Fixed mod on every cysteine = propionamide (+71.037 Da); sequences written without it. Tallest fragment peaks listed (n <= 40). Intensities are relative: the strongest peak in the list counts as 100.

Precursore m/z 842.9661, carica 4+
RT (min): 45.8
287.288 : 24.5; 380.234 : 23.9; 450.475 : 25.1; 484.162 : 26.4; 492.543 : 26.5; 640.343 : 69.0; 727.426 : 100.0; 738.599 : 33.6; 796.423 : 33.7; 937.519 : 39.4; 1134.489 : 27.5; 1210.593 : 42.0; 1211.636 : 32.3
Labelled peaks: y(6)+ at 640.343, y(9)+ +PSL at 937.519, y(12)+ +GES at 1210.593, b(7)+ at 727.426
Top hit: RAAPLAFPPLGLTPSPTASSLLGESPSLPSPPSR
Estimated confidence: 60%
Could also be: something else [40%]

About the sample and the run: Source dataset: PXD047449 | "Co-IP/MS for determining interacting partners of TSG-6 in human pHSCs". Sample origin: Homo sapiens. The sample: material: primary hepatic stellate cells; treatment: recombinant His-tagged TSG-6; time: 2 h; extract: anti-His tag co-immunoprecipitation. Protease used: trypsin. These are HCD spectra acquired on Orbitrap Fusion.